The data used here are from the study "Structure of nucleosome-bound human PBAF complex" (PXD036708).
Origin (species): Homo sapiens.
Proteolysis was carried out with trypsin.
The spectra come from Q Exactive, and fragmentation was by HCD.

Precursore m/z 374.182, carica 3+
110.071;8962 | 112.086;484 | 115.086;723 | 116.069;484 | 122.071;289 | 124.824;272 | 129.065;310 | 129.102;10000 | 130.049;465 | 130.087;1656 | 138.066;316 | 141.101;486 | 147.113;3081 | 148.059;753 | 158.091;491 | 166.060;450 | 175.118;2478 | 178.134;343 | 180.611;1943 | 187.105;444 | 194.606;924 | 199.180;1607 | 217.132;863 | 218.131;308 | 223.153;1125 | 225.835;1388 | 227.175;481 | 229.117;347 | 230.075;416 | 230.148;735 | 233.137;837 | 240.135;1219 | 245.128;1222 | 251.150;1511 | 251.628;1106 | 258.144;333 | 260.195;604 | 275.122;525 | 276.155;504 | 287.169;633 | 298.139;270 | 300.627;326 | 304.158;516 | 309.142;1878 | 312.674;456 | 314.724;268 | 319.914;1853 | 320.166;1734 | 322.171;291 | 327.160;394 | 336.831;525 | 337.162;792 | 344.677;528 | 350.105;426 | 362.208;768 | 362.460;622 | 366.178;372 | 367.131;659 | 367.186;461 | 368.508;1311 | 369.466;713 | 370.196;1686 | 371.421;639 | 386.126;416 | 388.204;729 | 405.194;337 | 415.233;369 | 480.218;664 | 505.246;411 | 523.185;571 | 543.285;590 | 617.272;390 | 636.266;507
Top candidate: HLHNDVEKE
Reliability: 99%
Lower-ranked matches: none
Modifications: none | Formula: C47H73N15O17 | Theoretical neutral mass: 1119.5309 Da | Backbone bonds with an ion: 7 of 8 | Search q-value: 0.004 | Protein: Protein polybromo-1 (PBRM1, Q86U86) | Location: 897-905 | Protein's organism: Homo sapiens | Observed mass: 1119.524 Da | Order taken from the database: H1-L2
Labelled peaks: H immonium at 110.071, b5(2+) at 309.142, b3-H2O at 370.196, b2 at 251.150, p-NH3(3+) at 368.508, a2 at 223.153, b4(2+) at 251.628, b3(2+) at 194.606, b2-H2O at 233.137, y1 at 148.059, b3 at 388.204, internal LHND at 480.218, internal HND at 367.131, y2 at 276.155, y1-H2O at 130.049, b5 at 617.272, y3 at 405.194, y2-H2O at 258.144, b5-NH3(2+) at 300.627